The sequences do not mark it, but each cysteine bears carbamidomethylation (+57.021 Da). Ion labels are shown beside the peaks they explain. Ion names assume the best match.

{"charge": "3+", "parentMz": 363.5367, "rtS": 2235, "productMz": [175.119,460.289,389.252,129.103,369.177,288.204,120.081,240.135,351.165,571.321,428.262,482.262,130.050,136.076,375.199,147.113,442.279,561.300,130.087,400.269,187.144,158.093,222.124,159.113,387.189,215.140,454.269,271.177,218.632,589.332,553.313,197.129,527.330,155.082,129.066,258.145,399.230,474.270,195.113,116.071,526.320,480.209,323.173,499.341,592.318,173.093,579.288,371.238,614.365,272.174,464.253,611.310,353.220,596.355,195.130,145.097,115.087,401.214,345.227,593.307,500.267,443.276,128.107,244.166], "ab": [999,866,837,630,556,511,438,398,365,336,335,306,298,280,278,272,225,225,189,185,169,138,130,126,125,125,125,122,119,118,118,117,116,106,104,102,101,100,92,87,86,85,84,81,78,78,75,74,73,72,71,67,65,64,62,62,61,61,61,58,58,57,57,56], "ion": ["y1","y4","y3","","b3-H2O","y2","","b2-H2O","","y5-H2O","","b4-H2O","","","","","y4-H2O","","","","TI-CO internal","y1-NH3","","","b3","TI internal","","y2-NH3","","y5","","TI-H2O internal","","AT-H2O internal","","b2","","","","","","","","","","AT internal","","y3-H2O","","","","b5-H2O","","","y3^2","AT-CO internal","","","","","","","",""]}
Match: EKELEATIR, probability 99%
Theoretical neutral mass: 1087.5873 Da
Precursor mass error: +0.9 ppm
Order not shown by the fragments: E1-K2

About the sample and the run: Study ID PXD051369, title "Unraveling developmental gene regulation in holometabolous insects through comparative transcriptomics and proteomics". The sample was prepared from Bombyx mori. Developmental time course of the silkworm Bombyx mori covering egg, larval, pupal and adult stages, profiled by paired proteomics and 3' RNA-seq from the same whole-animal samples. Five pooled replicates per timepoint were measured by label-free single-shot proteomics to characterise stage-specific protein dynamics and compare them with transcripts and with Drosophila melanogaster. Conditions of this sample: material: whole animal; time: pupa, day 3 post-pupation; stage: pupa. The digestion used trypsin. Run on Orbitrap Exploris 480, fragmented with HCD.